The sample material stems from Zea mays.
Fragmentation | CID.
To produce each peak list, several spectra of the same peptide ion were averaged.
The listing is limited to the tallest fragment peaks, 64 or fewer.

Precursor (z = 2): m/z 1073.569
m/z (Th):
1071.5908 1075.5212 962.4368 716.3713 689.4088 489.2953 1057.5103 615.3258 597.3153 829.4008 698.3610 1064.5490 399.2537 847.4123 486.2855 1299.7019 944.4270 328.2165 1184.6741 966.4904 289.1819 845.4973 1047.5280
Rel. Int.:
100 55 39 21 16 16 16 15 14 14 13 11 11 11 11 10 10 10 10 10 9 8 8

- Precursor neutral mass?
  2145.123 Da, where the mass equals 2 times (m/z − 1.00728).

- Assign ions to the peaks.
  - 289.1819: y3 +AAK
- 489.2953: y5 +TV
- 689.4088: y7 +TV
- 845.4973: y9 +GV
- 1071.5908: y11 +PE
- 1184.6741: y12 +I
- 1299.7019: y13 +D
- 966.4904: y19(2+)
- 328.2165: b3 +TIL
- 399.2537: b4 +A
- 486.2855: b5 +S
- 615.3258: b6 +E
- 716.3713: b7 +T
- 847.4123: b8 +M
- 962.4368: b9 +D
- 1075.5212: b10 +I
- 597.3153: b6-18
- 698.3610: b7-18
- 829.4008: b8-18
- 944.4270: b9-18
- 1057.5103: b10-18
- 1047.5280: a10
- 1064.5490: prec-18(2+)

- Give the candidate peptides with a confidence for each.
  TILASETMDIPEGVTVTVAAK
Match confidence: 99%

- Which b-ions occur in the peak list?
  b3, b4, b5, b6, b7, b8, b9 and b10.